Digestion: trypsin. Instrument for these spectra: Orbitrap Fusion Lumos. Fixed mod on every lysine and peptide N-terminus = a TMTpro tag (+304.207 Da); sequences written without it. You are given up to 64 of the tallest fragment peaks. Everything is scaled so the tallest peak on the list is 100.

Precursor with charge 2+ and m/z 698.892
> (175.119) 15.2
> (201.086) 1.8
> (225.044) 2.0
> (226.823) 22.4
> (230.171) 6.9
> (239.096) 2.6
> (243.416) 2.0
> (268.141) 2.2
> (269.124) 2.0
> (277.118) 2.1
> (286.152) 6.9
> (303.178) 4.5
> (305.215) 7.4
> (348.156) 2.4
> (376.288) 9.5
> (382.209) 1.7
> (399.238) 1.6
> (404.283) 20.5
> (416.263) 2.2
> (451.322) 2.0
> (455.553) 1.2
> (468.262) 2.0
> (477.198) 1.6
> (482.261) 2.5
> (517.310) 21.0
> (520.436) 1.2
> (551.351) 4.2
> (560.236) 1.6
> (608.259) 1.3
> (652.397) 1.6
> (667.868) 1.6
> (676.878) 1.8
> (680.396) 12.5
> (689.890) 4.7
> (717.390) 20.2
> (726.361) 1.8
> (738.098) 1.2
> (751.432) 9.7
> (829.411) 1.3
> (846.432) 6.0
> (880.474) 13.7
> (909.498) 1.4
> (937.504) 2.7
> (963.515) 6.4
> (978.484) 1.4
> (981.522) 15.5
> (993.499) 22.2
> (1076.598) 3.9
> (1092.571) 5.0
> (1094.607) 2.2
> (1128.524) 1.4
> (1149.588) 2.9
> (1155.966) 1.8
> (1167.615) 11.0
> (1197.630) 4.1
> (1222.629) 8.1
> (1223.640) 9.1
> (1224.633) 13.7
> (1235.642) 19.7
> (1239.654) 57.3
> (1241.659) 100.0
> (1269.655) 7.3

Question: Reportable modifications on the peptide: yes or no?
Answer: No modification to report.

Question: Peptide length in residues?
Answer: Peptide length = 9 residues.

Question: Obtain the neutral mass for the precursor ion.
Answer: M = (m/z − 1.00728) × 2 = 1395.769 Da.

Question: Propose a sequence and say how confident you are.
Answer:
1) VFEAETLQR, near certain

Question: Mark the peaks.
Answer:
y1: 175.12
y2: 303.18
y3: 416.26
y4: 517.31
y6: 717.39
y7: 846.43
y8: 993.50
b1: 404.28
b2: 551.35
b3: 680.40
b4: 751.43
b5: 880.47
b6: 981.52
b7: 1094.61
y2-NH3: 286.15
y3-NH3: 399.24
y7-NH3: 829.41
b6-H2O: 963.52
b7-H2O: 1076.60
a1: 376.29
a3: 652.40
precursor-H2O²⁺: 689.89
int(FEA): 348.16
int(FEAE): 477.20
intact tag: 305.22

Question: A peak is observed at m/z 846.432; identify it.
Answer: The m/z 846.432 peak is y7, meaning the last 7 residues (EAETLQR), charge 1+.

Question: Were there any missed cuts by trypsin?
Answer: None present.